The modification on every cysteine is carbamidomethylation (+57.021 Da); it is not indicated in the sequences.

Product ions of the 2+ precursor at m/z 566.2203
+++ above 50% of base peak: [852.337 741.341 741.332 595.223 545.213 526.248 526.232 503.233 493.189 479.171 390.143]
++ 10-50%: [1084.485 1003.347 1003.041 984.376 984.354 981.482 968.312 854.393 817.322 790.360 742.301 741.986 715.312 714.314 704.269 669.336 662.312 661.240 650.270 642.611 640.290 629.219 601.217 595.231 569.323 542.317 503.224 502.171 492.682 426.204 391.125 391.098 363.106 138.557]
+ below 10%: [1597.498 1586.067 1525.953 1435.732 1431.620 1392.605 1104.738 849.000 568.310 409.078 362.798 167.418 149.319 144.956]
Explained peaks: {"363.106": "a2", "390.143": "y2", "391.098": "b2", "492.682": "y6 2+", "493.189": "y6 2+ isotope", "503.224": "y3", "595.231": "int Y[Phospho]THL", "601.217": "a4", "629.219": "b4", "640.290": "y4", "741.332": "y5", "742.301": "b5", "984.354": "y6"}
Peptide: FY[Phospho]THLY[Phospho]K 0.99
Calculated mass: 1130.4239 Da | Precursor error: +1.9 ppm | Matched intensity: 31% | Bonds covered: 5 of 6 | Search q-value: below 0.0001 | From protein: Nucleolar complex protein 3 homolog (NOC3L, Q8WTT2) | Location: 580-586 | Taxon: Homo sapiens | Order not shown by the fragments: Y6-K7

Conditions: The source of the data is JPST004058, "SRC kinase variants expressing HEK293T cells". The sample was prepared from Homo sapiens. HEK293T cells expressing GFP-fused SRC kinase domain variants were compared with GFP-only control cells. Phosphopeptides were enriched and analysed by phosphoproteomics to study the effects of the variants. Experimental condition: strain: HEK293T; material: cell lysate; extract: TiO2 phosphopeptide enrichment. Protein cleavage by trypsin.